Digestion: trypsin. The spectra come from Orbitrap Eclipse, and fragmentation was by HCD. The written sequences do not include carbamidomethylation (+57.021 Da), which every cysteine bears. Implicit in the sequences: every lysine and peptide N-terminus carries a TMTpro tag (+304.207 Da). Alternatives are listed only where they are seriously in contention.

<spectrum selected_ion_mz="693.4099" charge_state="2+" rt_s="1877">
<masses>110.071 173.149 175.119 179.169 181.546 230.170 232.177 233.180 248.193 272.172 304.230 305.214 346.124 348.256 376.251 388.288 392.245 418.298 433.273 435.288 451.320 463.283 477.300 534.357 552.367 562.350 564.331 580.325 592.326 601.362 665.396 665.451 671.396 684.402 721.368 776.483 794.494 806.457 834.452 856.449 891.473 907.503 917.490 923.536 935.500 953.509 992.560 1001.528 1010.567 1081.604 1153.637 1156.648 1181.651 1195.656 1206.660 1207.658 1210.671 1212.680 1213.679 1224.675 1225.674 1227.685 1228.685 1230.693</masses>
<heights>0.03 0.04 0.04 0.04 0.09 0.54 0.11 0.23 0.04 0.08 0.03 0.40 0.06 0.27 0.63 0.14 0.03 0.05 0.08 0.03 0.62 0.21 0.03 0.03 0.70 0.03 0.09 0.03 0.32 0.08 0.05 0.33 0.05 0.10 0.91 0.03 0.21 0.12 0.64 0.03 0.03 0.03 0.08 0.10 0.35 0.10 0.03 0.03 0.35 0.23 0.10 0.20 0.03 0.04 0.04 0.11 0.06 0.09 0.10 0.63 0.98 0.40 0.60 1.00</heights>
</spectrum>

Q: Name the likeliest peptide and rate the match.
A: ASEEITK
How sure: 99%

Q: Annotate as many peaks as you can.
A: 451.32 [y_1], 552.37 [y_2], 665.45 [y_3], 794.49 [y_4], 923.54 [y_5], 1010.57 [y_6], 376.25 [b_1], 463.28 [b_2], 592.33 [b_3], 721.37 [b_4], 834.45 [b_5], 935.50 [b_6], 534.36 [y_2-H2O], 776.48 [y_4-H2O], 992.56 [y_6-H2O], 917.49 [b_6-H2O], 348.26 [a_1], 435.29 [a_2], 564.33 [a_3], 806.46 [a_5], 907.50 [a_6], 684.40 [parent-H2O^2], 346.12 [int. SEE], 305.21 [intact tag]

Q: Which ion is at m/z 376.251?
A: That peak, m/z 376.251, is b_1: the first residue (A), charge 1+.

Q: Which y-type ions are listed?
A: y1, y2, y3, y4, y5 and y6.

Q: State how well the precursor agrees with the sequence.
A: Calculated m/z: 693.4102; error: -0.5 ppm.

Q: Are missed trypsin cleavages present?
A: Count: 0.